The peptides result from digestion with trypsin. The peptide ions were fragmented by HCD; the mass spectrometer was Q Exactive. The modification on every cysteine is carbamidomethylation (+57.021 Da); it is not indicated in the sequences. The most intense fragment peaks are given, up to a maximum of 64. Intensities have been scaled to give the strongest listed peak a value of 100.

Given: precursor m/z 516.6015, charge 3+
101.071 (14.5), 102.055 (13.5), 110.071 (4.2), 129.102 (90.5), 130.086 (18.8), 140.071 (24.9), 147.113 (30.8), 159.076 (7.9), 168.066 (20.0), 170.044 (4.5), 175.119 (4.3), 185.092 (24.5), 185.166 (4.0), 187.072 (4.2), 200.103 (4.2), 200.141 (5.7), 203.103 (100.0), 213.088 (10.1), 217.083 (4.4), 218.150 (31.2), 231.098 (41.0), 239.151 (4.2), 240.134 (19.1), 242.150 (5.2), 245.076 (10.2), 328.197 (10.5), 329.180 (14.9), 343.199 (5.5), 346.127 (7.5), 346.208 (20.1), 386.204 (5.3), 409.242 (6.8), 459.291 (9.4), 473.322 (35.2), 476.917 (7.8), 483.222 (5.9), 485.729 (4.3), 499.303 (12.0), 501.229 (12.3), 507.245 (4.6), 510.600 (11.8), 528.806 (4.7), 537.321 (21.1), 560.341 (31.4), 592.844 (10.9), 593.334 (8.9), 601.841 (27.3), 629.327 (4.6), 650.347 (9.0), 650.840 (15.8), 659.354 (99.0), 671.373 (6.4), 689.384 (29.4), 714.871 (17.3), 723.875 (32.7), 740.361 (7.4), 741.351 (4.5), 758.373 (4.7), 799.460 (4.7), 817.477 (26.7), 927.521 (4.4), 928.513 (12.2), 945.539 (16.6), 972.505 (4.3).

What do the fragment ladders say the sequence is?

The precursor appears at m/z 516.6015 with charge 3+; its neutral mass is 1546.783 Da.

y ions: C-terminus first, starting mass water plus a proton (19.018):
y1 147.113: +128.095 = K
y2 218.150: +71.037 = A
y3 346.208: +128.058 = Q
y4 459.291: +113.083 = L/I
y5 560.341: +101.050 = T
y6 689.384: +129.043 = E
y7 817.477: +128.093 = K
y8 945.539: +128.062 = Q
Delta (MH+ - last y): 602.25 = an unread stretch

b series, read from the N-terminus, beginning at a proton (1.007):
b2 231.098: +230.091 = a mass that would fit E + T, or M + V
b3 346.127: +115.029 = D

b 346.127 plus y 945.539 differs from the neutral mass plus two protons by 257.13 = a mass that would fit A + W, or E + K, or R + T

These steps get as far as {230.091}D{257.13}QKETLQAK, leaving the gaps open. L = Leu or Ile.

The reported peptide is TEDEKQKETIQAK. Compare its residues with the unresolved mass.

TE weighs 230.090, for the gap of 230.091.
EK weighs 257.138, for the gap of 257.13.
Whole peptide: calculated 1546.784 Da, measured 1546.783.

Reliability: confident
Assigned peaks:
ion	m/z
a(2)	203.103
y(11)(2+)	659.354
y(1)-H2O	129.102
b(2)	231.098
y(12)(2+)	723.875
y(5)	560.341
y(2)	218.150
y(1)	147.113
y(6)	689.384
y(10)(2+)	601.841
y(7)	817.477
y(9)(2+)	537.321
y(3)	346.208
y(1)-NH3	130.086
y(12)-H2O(2+)	714.871
y(8)	945.539
y(11)-NH3(2+)	650.840
y(3)-NH3	329.180
immonium Q	101.071
immonium E	102.055
internal-DEKQ	501.229
y(8)-NH3	928.513
precursor-H2O(3+)	510.600
y(3)-H2O	328.197
internal-ED	245.076
b(2)-H2O	213.088
y(4)	459.291
y(11)-H2O(2+)	650.347
b(3)	346.127
y(7)(2+)	409.242
y(6)-H2O	671.373
y(2)-H2O	200.141
internal-TIQ	343.199
internal-EKQ	386.204
internal-IQ	242.150
y(9)-NH3(2+)	528.806
y(7)-H2O	799.460
internal-ED-CO	217.083
y(8)-H2O	927.521
b(8)-H2O(2+)	485.729
internal-QA	200.103